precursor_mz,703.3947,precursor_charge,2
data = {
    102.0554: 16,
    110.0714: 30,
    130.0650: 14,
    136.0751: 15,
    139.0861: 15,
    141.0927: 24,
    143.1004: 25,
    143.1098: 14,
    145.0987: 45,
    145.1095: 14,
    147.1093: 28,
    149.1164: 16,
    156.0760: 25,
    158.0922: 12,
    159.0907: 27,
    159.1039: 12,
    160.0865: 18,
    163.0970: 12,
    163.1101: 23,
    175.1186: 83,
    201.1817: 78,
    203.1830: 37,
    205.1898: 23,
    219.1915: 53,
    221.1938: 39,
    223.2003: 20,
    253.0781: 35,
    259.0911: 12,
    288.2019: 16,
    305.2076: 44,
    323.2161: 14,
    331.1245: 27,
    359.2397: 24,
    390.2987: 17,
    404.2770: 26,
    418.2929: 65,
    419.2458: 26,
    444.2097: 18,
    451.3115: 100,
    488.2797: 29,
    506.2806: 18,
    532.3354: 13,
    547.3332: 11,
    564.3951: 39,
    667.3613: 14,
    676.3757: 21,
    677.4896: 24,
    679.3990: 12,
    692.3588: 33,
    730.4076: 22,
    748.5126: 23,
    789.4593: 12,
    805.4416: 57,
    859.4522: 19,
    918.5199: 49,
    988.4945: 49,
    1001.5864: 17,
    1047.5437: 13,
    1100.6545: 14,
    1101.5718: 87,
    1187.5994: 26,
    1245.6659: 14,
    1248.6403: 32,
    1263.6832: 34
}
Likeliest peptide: (+304.21)-IEELEEALR
Confidence: 99%
Lower-ranked matches: nothing close
Mods: an iTRAQ 8-plex tag on the N-terminus; Elemental formula: C54[13C]7H104N15[15N]O21; Calculated mass: 1404.7767 Da; Neutral mass: 1404.775 Da; Stretches of unproven order: none
Fragment ions:
102.0554	imm E
158.0922	y1-NH3
175.1186	y1
288.2019	y2
359.2397	y3
390.2987	a1
418.2929	b1
488.2797	y4
547.3332	b2
676.3757	b3
730.4076	y6
789.4593	b4
859.4522	y7
918.5199	b5
988.4945	y8
1047.5437	b6

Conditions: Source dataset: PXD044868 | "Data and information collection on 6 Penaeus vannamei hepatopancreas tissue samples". Material from Penaeus vannamei was analysed. Conditions of this sample: material: hepatopancreas; treatment: white spot syndrome virus infection; time: 12 h post infection. Proteins were subjected to digestion with trypsin. Spectra were acquired on Q Exactive HF.